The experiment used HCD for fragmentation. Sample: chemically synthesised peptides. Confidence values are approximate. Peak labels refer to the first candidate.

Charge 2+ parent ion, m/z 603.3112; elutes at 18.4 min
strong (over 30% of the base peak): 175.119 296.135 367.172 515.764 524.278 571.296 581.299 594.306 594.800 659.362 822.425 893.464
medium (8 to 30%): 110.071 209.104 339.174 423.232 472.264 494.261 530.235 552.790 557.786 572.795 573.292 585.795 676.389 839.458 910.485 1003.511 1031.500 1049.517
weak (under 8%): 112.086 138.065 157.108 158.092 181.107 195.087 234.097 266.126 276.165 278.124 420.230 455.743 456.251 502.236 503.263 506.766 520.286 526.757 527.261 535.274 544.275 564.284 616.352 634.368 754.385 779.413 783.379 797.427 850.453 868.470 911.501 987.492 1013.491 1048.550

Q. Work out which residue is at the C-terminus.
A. R, arginine.

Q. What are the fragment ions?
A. 175.119 [y1], 276.165 [y2], 423.232 [y3], 676.389 [y5], 839.458 [y6], 420.230 [y6^2], 910.485 [y7], 455.743 [y7^2], 524.278 [y8^2], 552.790 [y9^2], 296.135 [b3], 367.172 [b4], 530.235 [b5], 783.379 [b7], 1031.500 [b9], 157.108 [y1-18], 158.092 [y1-17], 659.362 [y5-17], 822.425 [y6-17], 893.464 [y7-17], 515.764 [y8-17^2], 544.275 [y9-17^2], 278.124 [b3-18], 1013.491 [b9-18], 339.174 [a4], 1003.511 [a9], 594.306 [parent-18^2], 594.800 [parent-17^2], 181.107 [int HA-28], 195.087 [int GH], 209.104 [int HA], 266.126 [int GHA], 110.071 [H immonium], 112.086 [R-17 immonium]

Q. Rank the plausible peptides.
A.
1. TGHAYPRFTR	99%

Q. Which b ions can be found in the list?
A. b3, b4, b5, b7 and b9.

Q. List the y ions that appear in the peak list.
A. y1, y2, y3, y5, y6, y7, y8 and y9.